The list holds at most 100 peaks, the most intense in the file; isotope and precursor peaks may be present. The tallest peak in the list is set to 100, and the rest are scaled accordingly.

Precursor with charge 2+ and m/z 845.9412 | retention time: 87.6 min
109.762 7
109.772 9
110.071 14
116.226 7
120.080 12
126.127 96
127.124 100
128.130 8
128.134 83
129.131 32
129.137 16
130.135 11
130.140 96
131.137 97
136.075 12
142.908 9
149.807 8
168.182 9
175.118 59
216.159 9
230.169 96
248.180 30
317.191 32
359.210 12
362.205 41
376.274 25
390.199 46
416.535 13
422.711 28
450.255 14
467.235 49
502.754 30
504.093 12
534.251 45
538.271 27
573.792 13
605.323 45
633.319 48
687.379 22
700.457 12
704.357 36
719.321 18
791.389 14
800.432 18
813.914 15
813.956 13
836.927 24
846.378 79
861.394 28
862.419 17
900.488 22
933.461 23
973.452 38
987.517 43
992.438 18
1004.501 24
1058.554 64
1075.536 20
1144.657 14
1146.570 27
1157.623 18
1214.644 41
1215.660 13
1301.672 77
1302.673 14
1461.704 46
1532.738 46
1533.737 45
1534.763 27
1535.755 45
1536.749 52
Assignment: (+229.16)-C(+57.02)SGVASAAAAAVEAAR (very high)
Modified residues: a TMT 6/10/11-plex tag on the N-terminus and carbamidomethylation on C1; Elemental formula: C66[13C]4H120N21[15N]O24S; Share of listed intensity explained: 62%; Backbone bonds with an ion: 13 of 15; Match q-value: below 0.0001; Source protein: Nicotinate-nucleotide pyrophosphorylase [carboxylating] (QPRT, A0ABI8AAB2); Residues: 116-131; Species: Felis catus; Observed mass: 1689.868 Da; Order not shown by the fragments: V12-E13
Identified fragments: reporter at 126.127; reporter at 127.124; reporter at 128.130; reporter at 128.134; reporter at 129.131; reporter at 129.137; reporter at 130.135; reporter at 130.140; reporter at 131.137; y1 at 175.118; intact tag at 230.169; y3 at 317.191; a1 at 362.205; b1 at 390.199; b3 at 534.251; a4 at 605.323; b4 at 633.319; y7 at 687.379; b5 at 704.357; b6 at 791.389; precursor-18^2 at 836.927; b7 at 862.419; y10 at 900.488; b8 at 933.461; y11 at 987.517; b9 at 1004.501; y12 at 1058.554; b10 at 1075.536; b11 at 1146.570; y13 at 1157.623; y14 at 1214.644; y15 at 1301.672; y15 M+1 at 1302.673

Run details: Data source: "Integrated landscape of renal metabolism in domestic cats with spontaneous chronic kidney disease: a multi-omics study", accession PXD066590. Organism(s): Felis catus. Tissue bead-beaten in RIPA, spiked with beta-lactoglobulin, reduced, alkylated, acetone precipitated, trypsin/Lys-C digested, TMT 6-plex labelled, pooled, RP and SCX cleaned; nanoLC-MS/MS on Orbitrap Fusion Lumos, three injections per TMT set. Sample details: material: kidney cortex. Digestion protease: trypsin. Acquisition instrument: Orbitrap Fusion Lumos.